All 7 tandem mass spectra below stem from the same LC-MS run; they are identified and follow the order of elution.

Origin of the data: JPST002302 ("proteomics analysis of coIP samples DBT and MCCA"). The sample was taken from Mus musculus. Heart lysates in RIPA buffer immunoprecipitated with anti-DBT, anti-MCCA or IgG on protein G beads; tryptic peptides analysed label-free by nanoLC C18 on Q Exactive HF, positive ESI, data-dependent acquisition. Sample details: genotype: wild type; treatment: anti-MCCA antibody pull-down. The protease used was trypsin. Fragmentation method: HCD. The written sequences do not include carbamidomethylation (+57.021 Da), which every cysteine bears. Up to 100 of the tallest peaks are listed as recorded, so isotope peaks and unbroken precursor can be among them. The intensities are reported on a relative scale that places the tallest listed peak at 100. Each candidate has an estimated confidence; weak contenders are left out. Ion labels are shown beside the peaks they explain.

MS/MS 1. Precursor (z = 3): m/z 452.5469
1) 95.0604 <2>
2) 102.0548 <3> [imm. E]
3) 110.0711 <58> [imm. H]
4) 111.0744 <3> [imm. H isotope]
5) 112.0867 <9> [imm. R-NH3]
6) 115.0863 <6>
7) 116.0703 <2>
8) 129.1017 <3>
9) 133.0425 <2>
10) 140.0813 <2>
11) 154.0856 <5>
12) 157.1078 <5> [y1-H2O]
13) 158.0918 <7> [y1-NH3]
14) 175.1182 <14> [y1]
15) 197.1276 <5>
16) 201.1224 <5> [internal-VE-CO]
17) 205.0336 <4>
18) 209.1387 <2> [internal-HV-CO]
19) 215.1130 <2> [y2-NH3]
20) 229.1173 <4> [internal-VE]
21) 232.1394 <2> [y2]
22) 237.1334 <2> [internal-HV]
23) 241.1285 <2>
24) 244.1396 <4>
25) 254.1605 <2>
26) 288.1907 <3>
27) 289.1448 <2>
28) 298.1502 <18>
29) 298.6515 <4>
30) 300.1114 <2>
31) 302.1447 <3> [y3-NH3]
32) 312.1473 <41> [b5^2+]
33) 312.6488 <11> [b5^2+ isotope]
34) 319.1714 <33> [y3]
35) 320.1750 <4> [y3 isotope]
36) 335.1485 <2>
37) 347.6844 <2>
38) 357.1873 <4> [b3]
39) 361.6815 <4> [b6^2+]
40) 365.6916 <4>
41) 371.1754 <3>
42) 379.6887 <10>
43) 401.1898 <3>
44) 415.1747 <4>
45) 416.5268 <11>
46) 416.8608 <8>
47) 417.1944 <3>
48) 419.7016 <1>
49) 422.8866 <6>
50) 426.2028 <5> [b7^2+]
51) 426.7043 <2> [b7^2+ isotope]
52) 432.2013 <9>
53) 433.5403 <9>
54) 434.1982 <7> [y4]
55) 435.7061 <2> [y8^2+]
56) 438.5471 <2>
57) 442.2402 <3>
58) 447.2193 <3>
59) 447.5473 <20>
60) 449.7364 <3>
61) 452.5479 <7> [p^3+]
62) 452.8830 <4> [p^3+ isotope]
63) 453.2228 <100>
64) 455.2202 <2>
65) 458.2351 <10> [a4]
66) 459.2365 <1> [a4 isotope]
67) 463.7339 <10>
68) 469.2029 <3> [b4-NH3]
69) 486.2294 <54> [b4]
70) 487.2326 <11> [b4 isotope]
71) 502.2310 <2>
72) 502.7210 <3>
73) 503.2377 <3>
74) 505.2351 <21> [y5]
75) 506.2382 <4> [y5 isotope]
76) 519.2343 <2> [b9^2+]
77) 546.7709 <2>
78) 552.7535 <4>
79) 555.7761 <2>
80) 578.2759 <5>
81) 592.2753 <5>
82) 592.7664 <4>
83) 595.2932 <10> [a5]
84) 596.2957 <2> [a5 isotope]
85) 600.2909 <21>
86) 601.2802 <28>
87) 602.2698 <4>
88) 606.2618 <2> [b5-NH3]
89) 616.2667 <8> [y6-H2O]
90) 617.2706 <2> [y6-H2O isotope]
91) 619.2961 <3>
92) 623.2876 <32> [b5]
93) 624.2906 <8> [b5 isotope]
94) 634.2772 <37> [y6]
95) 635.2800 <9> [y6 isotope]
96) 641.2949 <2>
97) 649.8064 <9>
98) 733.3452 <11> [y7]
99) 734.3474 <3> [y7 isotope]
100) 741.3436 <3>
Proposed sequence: REAEHVEADSGR
Probability correct: 0.99
Monoisotopic mass: 1354.6226 Da | Explained intensity: 55% | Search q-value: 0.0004 | Neutral mass: 1354.619 Da

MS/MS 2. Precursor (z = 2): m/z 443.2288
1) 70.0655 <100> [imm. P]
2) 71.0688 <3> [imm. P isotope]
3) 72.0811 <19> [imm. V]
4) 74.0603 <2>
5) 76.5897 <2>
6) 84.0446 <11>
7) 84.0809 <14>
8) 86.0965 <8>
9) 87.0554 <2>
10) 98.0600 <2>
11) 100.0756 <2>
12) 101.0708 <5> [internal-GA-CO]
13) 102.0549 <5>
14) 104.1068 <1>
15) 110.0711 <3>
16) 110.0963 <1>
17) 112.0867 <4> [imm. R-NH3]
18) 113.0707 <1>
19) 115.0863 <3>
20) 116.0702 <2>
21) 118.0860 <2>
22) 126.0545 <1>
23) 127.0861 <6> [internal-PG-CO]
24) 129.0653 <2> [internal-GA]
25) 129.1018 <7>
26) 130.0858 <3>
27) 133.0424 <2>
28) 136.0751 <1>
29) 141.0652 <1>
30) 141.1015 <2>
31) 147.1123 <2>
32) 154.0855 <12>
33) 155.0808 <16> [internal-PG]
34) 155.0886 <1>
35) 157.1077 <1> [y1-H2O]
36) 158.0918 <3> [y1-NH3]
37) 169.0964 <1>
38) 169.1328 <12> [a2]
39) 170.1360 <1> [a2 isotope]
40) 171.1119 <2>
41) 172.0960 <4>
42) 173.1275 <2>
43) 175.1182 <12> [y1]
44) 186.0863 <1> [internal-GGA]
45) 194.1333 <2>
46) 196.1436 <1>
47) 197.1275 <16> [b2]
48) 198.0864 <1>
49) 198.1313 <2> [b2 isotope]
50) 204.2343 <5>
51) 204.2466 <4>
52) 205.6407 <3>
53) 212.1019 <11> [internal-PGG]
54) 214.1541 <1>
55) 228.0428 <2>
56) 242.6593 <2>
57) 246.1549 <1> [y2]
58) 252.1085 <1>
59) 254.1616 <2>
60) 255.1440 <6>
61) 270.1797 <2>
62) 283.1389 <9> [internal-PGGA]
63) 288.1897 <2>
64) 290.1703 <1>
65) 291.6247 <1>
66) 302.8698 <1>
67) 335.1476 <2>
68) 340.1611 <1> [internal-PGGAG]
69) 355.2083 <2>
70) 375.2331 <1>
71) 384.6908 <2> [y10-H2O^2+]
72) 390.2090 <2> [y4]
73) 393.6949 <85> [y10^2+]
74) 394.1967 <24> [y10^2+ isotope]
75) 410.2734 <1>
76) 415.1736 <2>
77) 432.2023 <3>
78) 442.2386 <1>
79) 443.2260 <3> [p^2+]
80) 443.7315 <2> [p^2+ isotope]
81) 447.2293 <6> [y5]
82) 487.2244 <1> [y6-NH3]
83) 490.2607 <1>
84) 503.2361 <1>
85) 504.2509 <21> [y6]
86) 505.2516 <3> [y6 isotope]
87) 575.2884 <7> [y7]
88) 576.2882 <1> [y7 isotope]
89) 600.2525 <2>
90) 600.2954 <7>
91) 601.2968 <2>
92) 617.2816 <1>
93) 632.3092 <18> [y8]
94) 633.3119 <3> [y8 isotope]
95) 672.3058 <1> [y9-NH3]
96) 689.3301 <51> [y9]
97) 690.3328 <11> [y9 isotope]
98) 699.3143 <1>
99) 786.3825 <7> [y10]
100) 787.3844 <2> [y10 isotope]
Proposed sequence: VPGGAGGGSAR
Probability correct: 0.99
Monoisotopic mass: 884.4464 Da | Explained intensity: 74% | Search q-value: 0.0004 | Neutral mass: 884.443 Da

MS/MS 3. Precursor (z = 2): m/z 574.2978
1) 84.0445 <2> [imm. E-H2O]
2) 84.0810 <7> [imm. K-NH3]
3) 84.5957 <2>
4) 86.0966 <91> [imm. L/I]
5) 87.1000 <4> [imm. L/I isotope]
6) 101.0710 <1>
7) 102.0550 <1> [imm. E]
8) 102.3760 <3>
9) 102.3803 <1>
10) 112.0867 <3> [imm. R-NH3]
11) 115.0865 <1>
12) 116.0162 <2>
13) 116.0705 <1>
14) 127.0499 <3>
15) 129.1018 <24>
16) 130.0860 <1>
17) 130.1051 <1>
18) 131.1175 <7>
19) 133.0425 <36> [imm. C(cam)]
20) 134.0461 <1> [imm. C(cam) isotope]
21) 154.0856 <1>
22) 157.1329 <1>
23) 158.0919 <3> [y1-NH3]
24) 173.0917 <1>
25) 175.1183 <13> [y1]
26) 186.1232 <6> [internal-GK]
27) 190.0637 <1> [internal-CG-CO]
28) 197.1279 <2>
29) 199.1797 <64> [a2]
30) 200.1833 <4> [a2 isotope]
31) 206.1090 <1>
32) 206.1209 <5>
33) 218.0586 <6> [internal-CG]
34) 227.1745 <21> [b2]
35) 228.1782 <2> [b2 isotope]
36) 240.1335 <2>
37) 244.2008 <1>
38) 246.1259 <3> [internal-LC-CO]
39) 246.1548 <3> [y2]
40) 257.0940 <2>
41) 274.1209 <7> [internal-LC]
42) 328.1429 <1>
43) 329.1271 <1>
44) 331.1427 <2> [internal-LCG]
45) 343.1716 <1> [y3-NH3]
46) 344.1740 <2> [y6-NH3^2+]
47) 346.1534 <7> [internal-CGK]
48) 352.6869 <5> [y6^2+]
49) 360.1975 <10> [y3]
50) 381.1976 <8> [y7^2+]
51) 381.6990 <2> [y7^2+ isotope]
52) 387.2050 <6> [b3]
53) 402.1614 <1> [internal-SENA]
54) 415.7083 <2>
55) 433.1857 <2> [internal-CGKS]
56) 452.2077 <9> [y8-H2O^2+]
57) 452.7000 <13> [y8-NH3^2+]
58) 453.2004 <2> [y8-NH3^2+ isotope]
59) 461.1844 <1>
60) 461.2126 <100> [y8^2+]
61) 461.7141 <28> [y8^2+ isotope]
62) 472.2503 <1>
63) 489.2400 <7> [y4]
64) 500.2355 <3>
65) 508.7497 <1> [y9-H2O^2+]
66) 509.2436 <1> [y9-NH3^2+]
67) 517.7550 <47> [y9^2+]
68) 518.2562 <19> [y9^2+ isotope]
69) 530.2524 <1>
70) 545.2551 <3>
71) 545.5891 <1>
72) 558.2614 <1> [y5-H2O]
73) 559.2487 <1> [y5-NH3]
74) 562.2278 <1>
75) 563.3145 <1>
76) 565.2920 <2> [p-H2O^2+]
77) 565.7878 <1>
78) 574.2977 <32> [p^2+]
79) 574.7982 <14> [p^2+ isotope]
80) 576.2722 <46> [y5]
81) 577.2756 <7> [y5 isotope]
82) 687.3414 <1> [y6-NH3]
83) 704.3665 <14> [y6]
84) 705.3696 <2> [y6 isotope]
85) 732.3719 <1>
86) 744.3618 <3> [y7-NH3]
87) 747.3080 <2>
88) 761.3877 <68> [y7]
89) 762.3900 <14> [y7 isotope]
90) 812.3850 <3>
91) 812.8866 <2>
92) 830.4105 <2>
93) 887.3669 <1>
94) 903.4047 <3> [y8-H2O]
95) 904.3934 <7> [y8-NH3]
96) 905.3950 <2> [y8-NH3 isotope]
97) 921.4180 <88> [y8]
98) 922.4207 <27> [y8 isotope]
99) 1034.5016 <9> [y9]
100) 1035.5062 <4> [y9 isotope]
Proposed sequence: ILCGKSENAR
Probability correct: 0.99
Monoisotopic mass: 1146.5815 Da | Explained intensity: 90% | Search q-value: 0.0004 | From protein: Keratin, type I cuticular Ha3-I (Krt33a, Q8K0Y2) | Residues: 117-126 | Species: Mus musculus | Neutral mass: 1146.581 Da

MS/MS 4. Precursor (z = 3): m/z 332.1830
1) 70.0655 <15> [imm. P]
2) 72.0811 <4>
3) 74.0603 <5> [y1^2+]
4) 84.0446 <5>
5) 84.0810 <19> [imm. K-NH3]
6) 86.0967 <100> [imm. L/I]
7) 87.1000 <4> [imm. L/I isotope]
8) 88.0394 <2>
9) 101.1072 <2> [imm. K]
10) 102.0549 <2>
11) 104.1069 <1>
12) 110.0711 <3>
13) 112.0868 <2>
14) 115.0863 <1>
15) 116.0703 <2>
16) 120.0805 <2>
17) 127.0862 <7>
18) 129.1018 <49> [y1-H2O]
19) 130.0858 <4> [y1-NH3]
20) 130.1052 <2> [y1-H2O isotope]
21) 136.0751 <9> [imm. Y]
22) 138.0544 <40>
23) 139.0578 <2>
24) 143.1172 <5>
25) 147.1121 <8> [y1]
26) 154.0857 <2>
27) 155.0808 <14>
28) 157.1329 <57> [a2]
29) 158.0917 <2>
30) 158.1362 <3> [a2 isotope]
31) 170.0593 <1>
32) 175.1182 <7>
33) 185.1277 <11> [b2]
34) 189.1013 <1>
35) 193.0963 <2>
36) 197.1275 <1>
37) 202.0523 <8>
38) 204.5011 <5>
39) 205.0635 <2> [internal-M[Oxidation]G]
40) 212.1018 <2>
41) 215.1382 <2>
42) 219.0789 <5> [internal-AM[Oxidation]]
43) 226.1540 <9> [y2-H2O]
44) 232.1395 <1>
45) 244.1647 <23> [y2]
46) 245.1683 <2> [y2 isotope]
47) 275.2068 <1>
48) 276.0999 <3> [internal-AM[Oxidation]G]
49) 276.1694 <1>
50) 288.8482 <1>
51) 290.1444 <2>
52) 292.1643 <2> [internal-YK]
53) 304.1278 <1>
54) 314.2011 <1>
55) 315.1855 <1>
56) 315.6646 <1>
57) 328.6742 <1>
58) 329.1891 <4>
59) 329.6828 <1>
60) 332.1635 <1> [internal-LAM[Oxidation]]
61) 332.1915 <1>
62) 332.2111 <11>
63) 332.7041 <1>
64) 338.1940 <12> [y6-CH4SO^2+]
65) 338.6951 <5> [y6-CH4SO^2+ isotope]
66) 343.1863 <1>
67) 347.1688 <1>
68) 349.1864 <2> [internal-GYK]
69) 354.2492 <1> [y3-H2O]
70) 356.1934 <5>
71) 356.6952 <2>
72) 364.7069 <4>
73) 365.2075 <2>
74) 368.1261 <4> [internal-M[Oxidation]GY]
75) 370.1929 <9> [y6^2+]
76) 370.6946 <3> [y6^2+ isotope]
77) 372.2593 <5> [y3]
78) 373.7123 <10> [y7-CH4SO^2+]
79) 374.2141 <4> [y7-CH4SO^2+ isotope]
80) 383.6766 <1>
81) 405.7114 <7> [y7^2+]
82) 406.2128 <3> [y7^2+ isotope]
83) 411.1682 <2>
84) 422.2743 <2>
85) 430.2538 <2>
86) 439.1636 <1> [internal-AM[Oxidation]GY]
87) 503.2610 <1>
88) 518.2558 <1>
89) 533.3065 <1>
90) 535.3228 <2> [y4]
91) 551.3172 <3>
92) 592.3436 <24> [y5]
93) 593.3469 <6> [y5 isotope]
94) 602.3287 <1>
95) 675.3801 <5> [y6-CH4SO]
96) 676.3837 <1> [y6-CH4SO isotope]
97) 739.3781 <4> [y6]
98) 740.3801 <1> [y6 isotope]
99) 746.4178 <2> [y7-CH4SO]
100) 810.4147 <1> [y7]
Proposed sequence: ALAM[Oxidation]GYKPK
Probability correct: 0.99
Monoisotopic mass: 993.5317 Da | Explained intensity: 71% | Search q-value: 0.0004 | From protein: Trifunctional enzyme subunit beta, mitochondrial (Hadhb, Q99JY0) | Residues: 327-335 | Species: Mus musculus | Neutral mass: 993.527 Da

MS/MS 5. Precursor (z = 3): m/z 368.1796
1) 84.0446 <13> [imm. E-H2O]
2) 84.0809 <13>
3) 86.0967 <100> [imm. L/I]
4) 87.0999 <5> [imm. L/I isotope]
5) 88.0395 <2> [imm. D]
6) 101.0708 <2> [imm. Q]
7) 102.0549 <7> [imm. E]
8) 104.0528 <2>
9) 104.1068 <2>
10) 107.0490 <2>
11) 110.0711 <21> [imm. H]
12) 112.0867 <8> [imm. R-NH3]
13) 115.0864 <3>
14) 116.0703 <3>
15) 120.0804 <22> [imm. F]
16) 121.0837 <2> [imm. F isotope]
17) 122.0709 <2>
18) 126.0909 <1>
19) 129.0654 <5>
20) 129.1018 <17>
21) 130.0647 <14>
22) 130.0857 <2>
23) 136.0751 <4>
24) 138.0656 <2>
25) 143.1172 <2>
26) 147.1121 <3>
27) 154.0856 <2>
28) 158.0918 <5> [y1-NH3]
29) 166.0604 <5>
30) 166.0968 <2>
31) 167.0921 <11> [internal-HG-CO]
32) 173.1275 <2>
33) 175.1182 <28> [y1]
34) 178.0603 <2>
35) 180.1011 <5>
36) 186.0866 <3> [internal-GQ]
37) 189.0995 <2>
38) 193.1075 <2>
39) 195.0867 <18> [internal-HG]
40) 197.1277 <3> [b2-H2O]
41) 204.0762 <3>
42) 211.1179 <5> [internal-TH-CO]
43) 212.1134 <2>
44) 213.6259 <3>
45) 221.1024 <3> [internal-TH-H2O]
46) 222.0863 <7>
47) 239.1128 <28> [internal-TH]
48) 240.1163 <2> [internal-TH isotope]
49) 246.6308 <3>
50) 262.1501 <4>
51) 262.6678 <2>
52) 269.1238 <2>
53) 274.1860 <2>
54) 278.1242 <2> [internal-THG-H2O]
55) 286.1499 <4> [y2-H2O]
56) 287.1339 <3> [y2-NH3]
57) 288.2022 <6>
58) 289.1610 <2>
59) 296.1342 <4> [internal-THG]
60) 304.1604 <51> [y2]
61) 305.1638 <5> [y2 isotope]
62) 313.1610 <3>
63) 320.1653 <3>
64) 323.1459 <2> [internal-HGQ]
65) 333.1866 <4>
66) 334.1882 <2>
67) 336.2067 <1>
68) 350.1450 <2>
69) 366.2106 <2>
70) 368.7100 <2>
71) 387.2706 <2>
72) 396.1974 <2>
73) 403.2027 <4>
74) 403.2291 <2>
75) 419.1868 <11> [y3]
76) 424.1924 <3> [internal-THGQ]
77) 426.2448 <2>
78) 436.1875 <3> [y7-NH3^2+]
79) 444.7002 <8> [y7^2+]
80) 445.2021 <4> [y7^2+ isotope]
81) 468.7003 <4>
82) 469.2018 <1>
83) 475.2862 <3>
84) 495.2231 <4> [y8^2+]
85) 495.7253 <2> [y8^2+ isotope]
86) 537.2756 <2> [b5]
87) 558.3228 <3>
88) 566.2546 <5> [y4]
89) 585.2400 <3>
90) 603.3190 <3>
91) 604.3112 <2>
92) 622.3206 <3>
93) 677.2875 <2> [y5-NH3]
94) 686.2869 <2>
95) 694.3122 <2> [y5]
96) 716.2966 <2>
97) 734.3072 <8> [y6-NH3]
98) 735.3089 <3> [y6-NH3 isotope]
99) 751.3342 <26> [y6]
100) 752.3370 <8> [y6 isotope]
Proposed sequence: ITHGQFDER
Probability correct: 0.99
Monoisotopic mass: 1101.5203 Da | Explained intensity: 70% | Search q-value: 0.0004 | From protein: Creatine kinase S-type, mitochondrial (Ckmt2, Q6P8J7) | Residues: 150-158 | Species: Mus musculus | Neutral mass: 1101.517 Da

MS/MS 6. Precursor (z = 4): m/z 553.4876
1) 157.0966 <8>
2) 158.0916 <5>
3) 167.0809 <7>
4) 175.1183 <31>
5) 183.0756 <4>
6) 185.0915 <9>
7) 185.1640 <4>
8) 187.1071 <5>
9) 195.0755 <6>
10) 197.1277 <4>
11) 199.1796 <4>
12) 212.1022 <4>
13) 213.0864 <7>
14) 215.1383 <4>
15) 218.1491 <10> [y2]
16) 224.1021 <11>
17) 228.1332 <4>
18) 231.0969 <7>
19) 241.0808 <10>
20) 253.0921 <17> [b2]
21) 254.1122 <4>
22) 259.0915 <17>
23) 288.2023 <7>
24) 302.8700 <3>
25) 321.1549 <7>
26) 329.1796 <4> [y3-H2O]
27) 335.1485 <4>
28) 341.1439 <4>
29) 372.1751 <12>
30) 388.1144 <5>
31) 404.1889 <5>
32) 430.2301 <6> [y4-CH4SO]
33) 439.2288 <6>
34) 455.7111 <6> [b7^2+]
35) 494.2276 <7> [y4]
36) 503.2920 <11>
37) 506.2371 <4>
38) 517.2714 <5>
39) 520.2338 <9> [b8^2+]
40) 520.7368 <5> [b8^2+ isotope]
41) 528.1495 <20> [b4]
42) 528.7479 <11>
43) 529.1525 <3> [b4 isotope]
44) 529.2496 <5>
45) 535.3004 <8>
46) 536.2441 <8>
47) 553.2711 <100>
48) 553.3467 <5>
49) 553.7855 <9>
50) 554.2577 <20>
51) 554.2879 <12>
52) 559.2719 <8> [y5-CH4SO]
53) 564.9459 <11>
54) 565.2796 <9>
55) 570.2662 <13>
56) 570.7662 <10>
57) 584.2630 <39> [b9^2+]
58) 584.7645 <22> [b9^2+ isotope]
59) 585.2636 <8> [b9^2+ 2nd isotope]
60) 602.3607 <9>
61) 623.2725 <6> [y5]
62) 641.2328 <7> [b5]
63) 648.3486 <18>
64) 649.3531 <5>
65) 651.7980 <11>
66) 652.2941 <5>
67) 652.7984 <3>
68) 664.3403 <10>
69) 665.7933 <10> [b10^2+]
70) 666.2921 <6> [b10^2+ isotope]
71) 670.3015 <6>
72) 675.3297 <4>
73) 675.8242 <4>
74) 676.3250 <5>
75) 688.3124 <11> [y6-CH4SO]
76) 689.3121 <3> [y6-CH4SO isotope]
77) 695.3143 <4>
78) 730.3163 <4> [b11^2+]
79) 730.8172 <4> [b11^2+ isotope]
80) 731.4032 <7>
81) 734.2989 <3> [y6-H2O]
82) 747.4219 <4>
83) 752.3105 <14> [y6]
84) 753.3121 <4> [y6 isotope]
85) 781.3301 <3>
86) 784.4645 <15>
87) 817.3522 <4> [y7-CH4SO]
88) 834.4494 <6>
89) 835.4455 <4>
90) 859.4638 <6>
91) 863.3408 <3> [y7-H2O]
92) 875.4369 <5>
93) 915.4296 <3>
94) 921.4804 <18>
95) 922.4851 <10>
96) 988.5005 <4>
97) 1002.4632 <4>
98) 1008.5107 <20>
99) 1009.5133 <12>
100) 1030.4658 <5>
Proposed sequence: HDCDLLREQYEEEM[Oxidation]EAK
Probability correct: 0.99
Monoisotopic mass: 2209.9256 Da | Explained intensity: 27% | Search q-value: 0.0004 | From protein: Myosin-6 (Myh6, Q02566) | Residues: 1340-1356 | Species: Mus musculus | Neutral mass: 2209.921 Da

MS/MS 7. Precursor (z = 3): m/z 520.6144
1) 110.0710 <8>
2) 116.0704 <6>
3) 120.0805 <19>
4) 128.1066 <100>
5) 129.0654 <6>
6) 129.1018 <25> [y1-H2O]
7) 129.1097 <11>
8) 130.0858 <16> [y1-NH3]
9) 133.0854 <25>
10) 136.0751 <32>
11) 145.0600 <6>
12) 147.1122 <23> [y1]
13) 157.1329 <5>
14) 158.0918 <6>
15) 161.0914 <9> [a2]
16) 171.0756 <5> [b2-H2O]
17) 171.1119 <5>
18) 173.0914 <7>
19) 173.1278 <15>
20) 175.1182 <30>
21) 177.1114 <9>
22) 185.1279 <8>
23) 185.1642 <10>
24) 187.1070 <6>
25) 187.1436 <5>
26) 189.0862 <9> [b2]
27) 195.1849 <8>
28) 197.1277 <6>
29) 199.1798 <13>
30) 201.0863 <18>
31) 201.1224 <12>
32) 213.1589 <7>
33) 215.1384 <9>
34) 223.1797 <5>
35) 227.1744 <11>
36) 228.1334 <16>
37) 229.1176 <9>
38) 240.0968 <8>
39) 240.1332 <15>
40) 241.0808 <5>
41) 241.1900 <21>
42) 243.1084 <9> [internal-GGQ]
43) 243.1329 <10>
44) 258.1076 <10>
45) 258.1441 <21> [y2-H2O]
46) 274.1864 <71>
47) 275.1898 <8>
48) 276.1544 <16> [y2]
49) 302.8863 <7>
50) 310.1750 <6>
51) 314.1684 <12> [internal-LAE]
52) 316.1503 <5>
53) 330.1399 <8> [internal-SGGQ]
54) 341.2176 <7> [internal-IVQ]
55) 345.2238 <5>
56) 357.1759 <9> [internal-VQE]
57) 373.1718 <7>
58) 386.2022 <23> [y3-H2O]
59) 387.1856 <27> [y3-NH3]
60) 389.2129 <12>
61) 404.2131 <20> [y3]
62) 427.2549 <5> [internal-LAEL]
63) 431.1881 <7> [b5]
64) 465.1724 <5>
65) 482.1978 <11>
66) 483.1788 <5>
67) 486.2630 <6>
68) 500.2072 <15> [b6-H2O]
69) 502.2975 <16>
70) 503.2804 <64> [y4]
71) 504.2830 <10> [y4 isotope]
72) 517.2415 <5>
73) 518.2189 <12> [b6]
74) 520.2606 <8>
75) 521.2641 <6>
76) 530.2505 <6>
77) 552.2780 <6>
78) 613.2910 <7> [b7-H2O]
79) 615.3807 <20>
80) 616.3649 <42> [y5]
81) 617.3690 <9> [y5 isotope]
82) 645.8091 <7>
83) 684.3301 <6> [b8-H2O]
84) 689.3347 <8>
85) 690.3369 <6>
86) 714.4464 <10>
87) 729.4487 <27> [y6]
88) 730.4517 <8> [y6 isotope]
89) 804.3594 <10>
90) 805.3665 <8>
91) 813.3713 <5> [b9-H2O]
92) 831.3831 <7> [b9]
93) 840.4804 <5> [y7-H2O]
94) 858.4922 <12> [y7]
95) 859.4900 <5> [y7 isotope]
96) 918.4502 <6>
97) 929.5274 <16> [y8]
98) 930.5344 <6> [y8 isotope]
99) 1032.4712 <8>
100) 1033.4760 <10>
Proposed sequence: TSGGQSLAELIVQEK
Probability correct: 0.99
Monoisotopic mass: 1558.8203 Da | Explained intensity: 39% | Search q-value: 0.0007 | From protein: Myosin-binding protein C, cardiac-type (Mybpc3, O70468) | Residues: 525-539 | Species: Mus musculus | Neutral mass: 1558.821 Da